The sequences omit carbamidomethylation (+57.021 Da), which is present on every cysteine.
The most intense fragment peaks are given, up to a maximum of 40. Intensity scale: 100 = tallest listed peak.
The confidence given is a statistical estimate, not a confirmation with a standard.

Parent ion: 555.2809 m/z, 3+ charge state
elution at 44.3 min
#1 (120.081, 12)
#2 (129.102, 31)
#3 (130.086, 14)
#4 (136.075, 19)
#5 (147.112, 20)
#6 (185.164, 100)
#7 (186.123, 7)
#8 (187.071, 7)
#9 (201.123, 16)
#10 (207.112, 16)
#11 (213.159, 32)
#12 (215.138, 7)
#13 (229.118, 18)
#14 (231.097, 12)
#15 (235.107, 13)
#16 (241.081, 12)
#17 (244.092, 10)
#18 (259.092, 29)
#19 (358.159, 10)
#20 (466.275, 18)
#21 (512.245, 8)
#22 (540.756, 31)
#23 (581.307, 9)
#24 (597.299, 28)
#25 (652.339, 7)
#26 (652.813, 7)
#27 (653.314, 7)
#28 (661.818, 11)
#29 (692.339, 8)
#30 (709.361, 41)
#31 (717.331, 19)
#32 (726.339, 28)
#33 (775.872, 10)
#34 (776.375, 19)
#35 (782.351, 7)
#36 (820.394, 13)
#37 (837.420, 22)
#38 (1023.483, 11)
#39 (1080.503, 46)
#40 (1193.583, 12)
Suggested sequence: IVEELGGEQGADRYK (99%)
Modifications: none | Formula: C71H114N20O26 | Calculated mass: 1662.8213 Da | Precursor error: -0.3 ppm | Share of listed intensity explained: 92% | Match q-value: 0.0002 | Residues whose order the peaks leave open: G7-E8, R13-Y14
Fragment assignments: 129.102 y1-H2O; 130.086 y1-NH3; 136.075 immonium Y; 147.112 y1; 185.164 a2; 187.071 internal GE; 201.123 internal VE-CO; 213.159 b2; 229.118 internal VE; 231.097 internal EE-CO; 241.081 internal EE-H2O; 244.092 internal GGE; 259.092 internal EE; 358.159 internal VEE; 466.275 y3; 512.245 y9++; 540.756 y10++; 581.307 y4; 597.299 y11++; 652.339 y5; 652.813 y12-H2O++; 653.314 y12-H2O++ isotope; 661.818 y12++; 692.339 y6-NH3; 709.361 y6; 717.331 y13-H2O++; 726.339 y13++; 775.872 y14++; 776.375 y14++ isotope; 820.394 y7-NH3; 837.420 y7; 1023.483 y9; 1080.503 y10; 1193.583 y11

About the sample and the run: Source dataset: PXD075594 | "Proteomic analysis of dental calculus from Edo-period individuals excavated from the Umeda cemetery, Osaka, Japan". Calculus (<10 mg) decalcified with EDTA (Tryps-IN protocol); EDTA supernatant and washed pellet fractions digested with trypsin and Lys-C, C18 StageTip cleanup; LC-MS/MS on Orbitrap Q Exactive Plus. Sample conditions: organism: Homo sapiens; material: dental calculus (archaeological). Enzyme used for proteolysis: trypsin. Spectra from Q Exactive Plus, fragmentation method HCD.